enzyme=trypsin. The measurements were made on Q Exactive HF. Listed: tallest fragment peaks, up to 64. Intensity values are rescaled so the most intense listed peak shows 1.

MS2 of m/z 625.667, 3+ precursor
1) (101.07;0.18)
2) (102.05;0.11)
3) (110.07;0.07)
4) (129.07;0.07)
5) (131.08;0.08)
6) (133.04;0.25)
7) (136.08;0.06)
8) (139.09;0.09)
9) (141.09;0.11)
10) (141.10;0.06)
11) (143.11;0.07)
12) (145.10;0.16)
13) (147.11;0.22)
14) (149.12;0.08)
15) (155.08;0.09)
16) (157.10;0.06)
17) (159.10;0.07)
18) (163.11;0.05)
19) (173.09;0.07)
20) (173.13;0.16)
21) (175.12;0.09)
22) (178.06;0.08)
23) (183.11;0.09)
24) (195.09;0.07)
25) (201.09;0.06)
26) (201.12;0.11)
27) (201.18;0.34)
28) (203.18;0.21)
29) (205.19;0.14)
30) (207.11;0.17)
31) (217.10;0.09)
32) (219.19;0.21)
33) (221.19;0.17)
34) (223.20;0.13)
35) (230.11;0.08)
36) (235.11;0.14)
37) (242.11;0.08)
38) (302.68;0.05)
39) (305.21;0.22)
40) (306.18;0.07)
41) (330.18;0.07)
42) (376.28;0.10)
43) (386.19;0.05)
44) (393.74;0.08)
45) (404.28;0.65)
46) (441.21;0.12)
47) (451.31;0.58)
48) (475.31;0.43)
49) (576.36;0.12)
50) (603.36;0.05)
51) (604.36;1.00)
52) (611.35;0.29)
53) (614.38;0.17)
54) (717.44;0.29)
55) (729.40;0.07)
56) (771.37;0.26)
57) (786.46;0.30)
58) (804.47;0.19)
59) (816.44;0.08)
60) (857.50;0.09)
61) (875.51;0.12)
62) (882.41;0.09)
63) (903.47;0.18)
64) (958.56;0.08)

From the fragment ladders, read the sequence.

Taking the precursor at m/z 625.667 with its charge of 3+, we get a neutral mass of 1873.979 Da.

The y-ion series, read from the C-terminus, with a start of 19.018 (water plus a proton):
y1 451.31: +432.29 = K(+304.21)
y2 611.35: +160.04 = C(+57.02)
y3 771.37: +160.02 = C(+57.02)
Subtract the last y ion from the whole peptide (MH+): 1103.62 = unidentified residues

b ladder, starting at 1.007 for a proton, read from the N-terminus:
b1 404.28: +403.27 = V with the terminal +304.21
b2 475.31: +71.03 = A
b3 604.36: +129.05 = E
b4 717.44: +113.08 = L/I
b5 804.47: +87.03 = S
b6 875.51: +71.04 = A

Given the precursor mass, the b ion at 875.51 and the y ion at 771.37 break bonds that are 229.11 apart: maybe Q + T; order not shown

So far the sequence reads [+304.2054]-VAELSA[229.11]C[+57.0215]C[+57.0215]K[+304.2054], with masses in place of the unread parts. Read L as L or I.

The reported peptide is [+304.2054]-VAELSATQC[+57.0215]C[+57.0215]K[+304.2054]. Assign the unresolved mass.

Gap 229.11 -> TQ (229.106)
The peptide's calculated mass is 1873.985 Da.

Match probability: 0.99
Annotated peaks: 101.07 is Q immonium, 102.05 is E immonium, 133.04 is C(cam) immonium, 155.08 is internal AT-18, 173.09 is internal AT, 173.13 is internal LS-28, 183.11 is internal LS-18, 201.09 is internal AE, 201.12 is internal LS, 230.11 is internal TQ, 305.21 is cleaved tag, 306.18 is y2(2+), 376.28 is a1, 386.19 is y3(2+), 404.28 is b1, 451.31 is y1, 475.31 is b2, 576.36 is a3, 604.36 is b3, 611.35 is y2, 717.44 is b4, 771.37 is y3, 786.46 is b5-18, 804.47 is b5, 857.50 is b6-18, 875.51 is b6, 882.41 is y4-17